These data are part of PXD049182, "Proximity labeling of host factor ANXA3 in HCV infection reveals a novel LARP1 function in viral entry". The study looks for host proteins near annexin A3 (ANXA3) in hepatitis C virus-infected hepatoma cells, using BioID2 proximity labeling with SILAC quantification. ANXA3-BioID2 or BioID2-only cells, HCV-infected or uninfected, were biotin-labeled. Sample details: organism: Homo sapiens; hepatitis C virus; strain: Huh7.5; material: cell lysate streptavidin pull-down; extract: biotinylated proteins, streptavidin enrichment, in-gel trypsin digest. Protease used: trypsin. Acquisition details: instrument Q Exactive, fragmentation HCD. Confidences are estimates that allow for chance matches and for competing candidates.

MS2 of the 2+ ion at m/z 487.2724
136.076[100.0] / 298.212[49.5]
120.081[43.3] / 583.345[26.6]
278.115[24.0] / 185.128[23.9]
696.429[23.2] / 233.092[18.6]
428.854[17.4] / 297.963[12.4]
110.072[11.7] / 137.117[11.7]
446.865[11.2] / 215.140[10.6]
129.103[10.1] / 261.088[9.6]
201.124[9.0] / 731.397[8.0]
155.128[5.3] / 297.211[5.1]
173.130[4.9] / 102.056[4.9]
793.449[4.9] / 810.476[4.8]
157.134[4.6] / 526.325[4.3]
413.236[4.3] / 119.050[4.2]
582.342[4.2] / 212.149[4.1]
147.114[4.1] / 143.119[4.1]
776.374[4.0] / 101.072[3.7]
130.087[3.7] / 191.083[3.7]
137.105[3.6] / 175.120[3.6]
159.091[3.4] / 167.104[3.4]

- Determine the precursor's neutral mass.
  972.530 Da, calculated as (m/z − 1.00728) × 2.

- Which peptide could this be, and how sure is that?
  1) YNLGLDLR[+10.0083], probability 99%

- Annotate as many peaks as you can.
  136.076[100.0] immonium Y / 298.212[49.5] y2
120.081[43.3] n/a / 583.345[26.6] y5
278.115[24.0] b2 / 185.128[23.9] y1
696.429[23.2] y6 / 233.092[18.6] n/a
428.854[17.4] n/a / 297.963[12.4] n/a
110.072[11.7] n/a / 137.117[11.7] n/a
446.865[11.2] n/a / 215.140[10.6] n/a
129.103[10.1] n/a / 261.088[9.6] b2-NH3
201.124[9.0] n/a / 731.397[8.0] n/a
155.128[5.3] n/a / 297.211[5.1] n/a
173.130[4.9] n/a / 102.056[4.9] n/a
793.449[4.9] y7-NH3 / 810.476[4.8] y7
157.134[4.6] n/a / 526.325[4.3] y4
413.236[4.3] y3 / 119.050[4.2] n/a
582.342[4.2] n/a / 212.149[4.1] n/a
147.114[4.1] n/a / 143.119[4.1] n/a
776.374[4.0] n/a / 101.072[3.7] n/a
130.087[3.7] n/a / 191.083[3.7] n/a
137.105[3.6] n/a / 175.120[3.6] n/a
159.091[3.4] n/a / 167.104[3.4] n/a

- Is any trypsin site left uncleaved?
  Missed cleavages: none.

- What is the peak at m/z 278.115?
  The ion b2 gives the peak at m/z 278.115; it corresponds to the first 2 residues (YN), charge 1+.